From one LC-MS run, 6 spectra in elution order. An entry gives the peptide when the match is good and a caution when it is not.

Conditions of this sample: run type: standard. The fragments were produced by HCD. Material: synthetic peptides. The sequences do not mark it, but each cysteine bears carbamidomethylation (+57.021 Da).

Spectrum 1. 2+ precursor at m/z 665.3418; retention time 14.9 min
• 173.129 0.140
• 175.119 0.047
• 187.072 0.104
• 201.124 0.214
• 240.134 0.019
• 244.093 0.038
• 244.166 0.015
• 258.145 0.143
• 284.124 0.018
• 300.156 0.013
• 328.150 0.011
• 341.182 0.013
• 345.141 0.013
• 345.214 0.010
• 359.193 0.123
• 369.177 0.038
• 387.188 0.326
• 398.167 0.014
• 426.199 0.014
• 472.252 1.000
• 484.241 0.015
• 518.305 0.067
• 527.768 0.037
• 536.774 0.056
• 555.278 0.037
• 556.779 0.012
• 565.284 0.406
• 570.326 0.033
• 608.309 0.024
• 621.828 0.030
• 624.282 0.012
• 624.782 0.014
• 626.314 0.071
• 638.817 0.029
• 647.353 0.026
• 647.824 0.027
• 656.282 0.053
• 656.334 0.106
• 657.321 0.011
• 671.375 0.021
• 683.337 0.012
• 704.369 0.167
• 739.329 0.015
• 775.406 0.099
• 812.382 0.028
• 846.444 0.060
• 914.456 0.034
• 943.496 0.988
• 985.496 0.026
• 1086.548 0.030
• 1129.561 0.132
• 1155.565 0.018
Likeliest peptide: SLGEPAAGEGSAKR [0.99]
Annotation:
  175.119 y1
  518.305 y5
  647.353 y6
  704.369 y7
  775.406 y8
  846.444 y9
  943.496 y10
  472.252 y10^2
  536.774 y11^2
  1129.561 y12
  565.284 y12^2
  621.828 y13^2
  201.124 b2
  258.145 b3
  387.188 b4
  484.241 b5
  555.278 b6
  626.314 b7
  683.337 b8
  812.382 b9
  1155.565 b13
  527.768 y11-18^2
  240.134 b3-18
  369.177 b4-18
  608.309 b7-18
  173.129 a2
  359.193 a4
  656.334 precursor-18^2
  187.072 int GE
  244.093 int GEG
  284.124 int GEP
  300.156 int LGE
  345.141 int EGSA
  426.199 int PAAGE

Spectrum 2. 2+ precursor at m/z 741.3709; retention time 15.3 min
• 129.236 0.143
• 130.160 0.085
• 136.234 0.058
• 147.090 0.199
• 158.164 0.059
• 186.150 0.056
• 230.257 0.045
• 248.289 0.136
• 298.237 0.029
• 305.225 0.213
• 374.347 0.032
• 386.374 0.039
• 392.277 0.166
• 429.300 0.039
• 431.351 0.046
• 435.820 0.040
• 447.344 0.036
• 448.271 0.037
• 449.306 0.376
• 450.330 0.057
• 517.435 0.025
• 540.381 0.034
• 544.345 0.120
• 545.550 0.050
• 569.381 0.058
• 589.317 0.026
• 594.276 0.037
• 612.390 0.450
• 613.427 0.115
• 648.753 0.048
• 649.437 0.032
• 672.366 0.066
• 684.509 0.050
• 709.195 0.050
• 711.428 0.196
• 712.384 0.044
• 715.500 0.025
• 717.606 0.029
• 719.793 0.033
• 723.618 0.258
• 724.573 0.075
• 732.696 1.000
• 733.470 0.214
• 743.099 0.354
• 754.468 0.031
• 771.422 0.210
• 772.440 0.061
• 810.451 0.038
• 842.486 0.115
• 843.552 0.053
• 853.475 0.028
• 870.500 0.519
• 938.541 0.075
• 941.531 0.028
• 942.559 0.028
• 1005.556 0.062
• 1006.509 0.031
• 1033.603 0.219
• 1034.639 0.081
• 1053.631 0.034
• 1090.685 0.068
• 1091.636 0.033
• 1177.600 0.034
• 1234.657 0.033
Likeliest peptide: NASRDQVVYGSGTK [0.60]
Annotation:
  810.451 y8

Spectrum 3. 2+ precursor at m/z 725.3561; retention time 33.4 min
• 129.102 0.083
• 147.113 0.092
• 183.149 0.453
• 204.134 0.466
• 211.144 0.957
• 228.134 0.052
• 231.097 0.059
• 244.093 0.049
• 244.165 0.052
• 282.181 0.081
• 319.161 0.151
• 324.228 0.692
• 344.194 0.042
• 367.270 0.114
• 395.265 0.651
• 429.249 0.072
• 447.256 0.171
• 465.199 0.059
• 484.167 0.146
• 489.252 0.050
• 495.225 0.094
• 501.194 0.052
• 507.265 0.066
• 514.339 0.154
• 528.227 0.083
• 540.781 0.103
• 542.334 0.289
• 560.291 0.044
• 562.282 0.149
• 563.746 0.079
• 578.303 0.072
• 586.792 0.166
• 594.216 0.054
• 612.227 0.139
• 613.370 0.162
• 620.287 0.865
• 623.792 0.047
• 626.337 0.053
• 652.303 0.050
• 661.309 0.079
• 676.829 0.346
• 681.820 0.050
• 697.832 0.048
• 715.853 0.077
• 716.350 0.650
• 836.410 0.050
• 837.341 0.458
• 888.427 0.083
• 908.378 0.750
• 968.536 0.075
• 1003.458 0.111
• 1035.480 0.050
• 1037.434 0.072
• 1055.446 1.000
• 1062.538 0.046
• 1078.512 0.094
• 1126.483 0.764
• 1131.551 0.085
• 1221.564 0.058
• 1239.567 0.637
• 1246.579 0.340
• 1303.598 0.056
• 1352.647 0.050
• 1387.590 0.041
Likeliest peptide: PLLAFACDDKDGK [0.99]
Annotation:
  147.113 y1
  204.134 y2
  319.161 y3
  447.256 y4
  562.282 y5
  837.341 y7
  908.378 y8
  1055.446 y9
  528.227 y9^2
  1126.483 y10
  563.746 y10^2
  1239.567 y11
  620.287 y11^2
  1352.647 y12
  676.829 y12^2
  211.144 b2
  324.228 b3
  395.265 b4
  542.334 b5
  613.370 b6
  888.427 b8
  1003.458 b9
  1131.551 b10
  1246.579 b11
  623.792 b11^2
  1303.598 b12
  652.303 b12^2
  129.102 y1-18
  429.249 y4-18
  1037.434 y9-18
  1221.564 y11-18
  183.149 a2
  367.270 a4
  514.339 a5
  716.350 precursor-18^2

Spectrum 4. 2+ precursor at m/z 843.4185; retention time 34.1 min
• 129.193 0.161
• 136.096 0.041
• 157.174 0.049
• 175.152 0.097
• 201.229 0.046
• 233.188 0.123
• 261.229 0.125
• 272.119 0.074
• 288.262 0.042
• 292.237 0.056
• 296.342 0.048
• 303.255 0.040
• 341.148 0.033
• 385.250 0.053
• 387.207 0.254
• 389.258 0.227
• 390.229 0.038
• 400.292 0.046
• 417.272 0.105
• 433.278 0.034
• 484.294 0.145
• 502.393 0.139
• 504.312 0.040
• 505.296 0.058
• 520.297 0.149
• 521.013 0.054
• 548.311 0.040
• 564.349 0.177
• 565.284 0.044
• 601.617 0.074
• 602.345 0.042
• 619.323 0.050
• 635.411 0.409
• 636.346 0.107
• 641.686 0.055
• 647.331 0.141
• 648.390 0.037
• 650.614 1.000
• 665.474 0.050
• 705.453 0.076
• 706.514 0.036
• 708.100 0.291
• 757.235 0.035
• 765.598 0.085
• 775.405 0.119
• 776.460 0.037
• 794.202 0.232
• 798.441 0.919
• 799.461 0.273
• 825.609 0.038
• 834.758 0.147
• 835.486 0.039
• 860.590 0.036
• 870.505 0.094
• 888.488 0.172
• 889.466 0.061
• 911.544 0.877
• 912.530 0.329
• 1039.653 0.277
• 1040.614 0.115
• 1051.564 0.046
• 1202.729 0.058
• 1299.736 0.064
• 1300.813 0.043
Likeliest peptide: VGDDPYKLYAFNQR [0.60]
Annotation:
  520.297 y8^2
  272.119 b3

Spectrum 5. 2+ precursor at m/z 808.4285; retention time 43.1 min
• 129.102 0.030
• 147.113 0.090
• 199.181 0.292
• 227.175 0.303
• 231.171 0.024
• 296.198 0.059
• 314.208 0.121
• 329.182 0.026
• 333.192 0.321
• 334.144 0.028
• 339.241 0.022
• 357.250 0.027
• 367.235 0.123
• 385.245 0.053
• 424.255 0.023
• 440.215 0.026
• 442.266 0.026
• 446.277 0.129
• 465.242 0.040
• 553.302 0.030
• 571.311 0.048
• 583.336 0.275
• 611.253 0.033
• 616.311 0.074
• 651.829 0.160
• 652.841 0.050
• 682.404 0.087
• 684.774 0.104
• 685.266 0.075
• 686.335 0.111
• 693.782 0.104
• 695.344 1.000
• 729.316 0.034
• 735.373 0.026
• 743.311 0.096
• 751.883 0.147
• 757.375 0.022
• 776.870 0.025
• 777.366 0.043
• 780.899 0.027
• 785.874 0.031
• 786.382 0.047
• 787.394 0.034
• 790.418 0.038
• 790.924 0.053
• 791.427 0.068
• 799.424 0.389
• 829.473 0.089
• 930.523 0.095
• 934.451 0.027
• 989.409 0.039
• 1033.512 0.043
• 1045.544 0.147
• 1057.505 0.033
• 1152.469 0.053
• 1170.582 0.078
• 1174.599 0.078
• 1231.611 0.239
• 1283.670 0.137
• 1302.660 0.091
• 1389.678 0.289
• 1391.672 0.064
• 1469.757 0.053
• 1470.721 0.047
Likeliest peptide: LLSAGEDTFVHIWK [0.99]
Annotation:
  147.113 y1
  333.192 y2
  446.277 y3
  583.336 y4
  682.404 y5
  829.473 y6
  930.523 y7
  1045.544 y8
  1174.599 y9
  1231.611 y10
  616.311 y10^2
  1302.660 y11
  651.829 y11^2
  1389.678 y12
  695.344 y12^2
  751.883 y13^2
  227.175 b2
  314.208 b3
  385.245 b4
  442.266 b5
  571.311 b6
  686.335 b7
  934.451 b9
  1033.512 b10
  1170.582 b11
  1283.670 b12
  1469.757 b13
  735.373 b13^2
  129.102 y1-18
  296.198 b3-18
  367.235 b4-18
  424.255 b5-18
  553.302 b6-18
  199.181 a2
  357.250 a4
  799.424 precursor-18^2
  329.182 int LSAG

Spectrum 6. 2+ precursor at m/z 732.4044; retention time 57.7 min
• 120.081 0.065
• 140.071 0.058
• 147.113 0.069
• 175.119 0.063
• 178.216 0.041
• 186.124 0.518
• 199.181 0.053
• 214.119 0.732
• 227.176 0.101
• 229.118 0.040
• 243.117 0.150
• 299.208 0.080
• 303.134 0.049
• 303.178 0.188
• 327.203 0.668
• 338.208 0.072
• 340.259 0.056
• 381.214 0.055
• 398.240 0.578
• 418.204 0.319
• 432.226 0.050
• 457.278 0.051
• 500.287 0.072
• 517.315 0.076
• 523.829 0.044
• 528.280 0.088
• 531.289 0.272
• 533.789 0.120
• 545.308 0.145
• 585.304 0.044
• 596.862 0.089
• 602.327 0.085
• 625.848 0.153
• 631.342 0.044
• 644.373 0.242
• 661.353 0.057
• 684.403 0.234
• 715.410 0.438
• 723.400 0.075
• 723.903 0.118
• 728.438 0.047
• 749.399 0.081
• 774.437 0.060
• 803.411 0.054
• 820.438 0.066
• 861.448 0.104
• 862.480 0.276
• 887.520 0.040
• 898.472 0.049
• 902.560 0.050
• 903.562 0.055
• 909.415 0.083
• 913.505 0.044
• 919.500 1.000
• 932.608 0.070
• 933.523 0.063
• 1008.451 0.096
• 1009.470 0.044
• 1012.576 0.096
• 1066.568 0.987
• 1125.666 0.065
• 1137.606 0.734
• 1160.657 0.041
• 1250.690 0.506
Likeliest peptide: NVLAFGFALLDGAR [0.99]
Annotation:
  175.119 y1
  303.178 y3
  418.204 y4
  531.289 y5
  644.373 y6
  715.410 y7
  862.480 y8
  919.500 y9
  1066.568 y10
  533.789 y10^2
  1137.606 y11
  1250.690 y12
  625.848 y12^2
  214.119 b2
  327.203 b3
  398.240 b4
  545.308 b5
  602.327 b6
  749.399 b7
  820.438 b8
  933.523 b9
  381.214 b4-17
  528.280 b5-17
  585.304 b6-17
  803.411 b8-17
  186.124 a2
  299.208 a3
  517.315 a5
  723.400 precursor-18^2
  199.181 int LL-28
  227.176 int LL
  229.118 int LD
  120.081 imm(F)
  723.903 precursor-18^2+i